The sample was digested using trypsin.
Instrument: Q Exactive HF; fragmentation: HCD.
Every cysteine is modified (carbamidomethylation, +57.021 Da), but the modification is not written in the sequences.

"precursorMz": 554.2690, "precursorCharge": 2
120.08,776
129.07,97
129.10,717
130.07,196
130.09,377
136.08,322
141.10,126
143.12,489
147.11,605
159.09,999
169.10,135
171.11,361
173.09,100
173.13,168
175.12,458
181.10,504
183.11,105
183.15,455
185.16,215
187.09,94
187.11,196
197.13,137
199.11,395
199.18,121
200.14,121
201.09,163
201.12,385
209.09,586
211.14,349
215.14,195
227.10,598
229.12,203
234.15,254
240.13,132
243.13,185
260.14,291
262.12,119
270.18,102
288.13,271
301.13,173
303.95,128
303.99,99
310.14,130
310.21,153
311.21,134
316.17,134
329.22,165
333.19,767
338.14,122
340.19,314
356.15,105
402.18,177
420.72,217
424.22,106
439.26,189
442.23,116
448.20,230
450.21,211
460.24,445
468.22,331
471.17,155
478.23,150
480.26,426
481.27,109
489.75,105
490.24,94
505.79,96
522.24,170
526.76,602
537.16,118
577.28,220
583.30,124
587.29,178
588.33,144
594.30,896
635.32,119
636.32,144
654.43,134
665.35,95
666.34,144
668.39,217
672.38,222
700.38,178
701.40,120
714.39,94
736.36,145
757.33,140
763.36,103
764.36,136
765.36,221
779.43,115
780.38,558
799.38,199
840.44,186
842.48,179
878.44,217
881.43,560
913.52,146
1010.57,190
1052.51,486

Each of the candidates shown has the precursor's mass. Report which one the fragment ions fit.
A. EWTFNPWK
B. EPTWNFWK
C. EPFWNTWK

Option B, EPTWNFWK. Looking at matched b and y ions, we get 3 for A, 8 for B and 5 for C.

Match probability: 99%
Assigned peaks: 147.11 y_1, 333.19 y_2, 480.26 y_3, 594.30 y_4, 780.38 y_5, 881.43 y_6, 489.75 y_7^2, 227.10 b_2, 129.10 y_1-H2O, 130.09 y_1-NH3, 316.17 y_2-NH3, 577.28 y_4-NH3, 763.36 y_5-NH3, 209.09 b_2-H2O, 310.14 b_3-H2O, 757.33 b_6-H2O, 199.11 a_2, 402.18 internal TWN, 448.20 internal WNF, 120.08 immonium F, 159.09 immonium W